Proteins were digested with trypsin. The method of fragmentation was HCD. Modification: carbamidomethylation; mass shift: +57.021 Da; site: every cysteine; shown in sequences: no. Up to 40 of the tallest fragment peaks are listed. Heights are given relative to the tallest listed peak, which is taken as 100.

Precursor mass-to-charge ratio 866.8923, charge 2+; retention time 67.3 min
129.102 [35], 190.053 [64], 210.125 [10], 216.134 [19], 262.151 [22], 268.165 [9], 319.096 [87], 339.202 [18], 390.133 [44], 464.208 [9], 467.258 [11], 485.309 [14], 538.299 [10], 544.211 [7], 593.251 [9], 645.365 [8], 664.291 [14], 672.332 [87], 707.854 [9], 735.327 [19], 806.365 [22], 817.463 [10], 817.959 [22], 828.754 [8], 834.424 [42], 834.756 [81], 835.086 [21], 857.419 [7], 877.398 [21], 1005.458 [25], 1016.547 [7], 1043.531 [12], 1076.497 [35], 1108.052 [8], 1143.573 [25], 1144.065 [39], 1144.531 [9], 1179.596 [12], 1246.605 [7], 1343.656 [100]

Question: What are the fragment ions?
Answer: 262.15 (y2) | 464.21 (y4) | 593.25 (y5) | 664.29 (y6) | 735.33 (y7) | 806.37 (y8) | 877.40 (y9) | 1005.46 (y10) | 1076.50 (y11) | 1246.61 (y13) | 1343.66 (y14) | 672.33 (y14^2+) | 707.85 (y15^2+) | 190.05 (b1) | 319.10 (b2) | 390.13 (b3) | 544.21 (b5) | 268.17 (int(PGL)) | 339.20 (int(APGL)) | 467.26 (int(PGLAQ)) | 538.30 (int(PGLAQA))

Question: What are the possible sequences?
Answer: (+42.01)-M(+15.99)EAPGLAQAAAAESDSR - 99%

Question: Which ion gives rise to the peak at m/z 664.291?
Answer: The peak at m/z 664.291 is the ion y6, which here means the last 6 residues (AESDSR), charge 1+.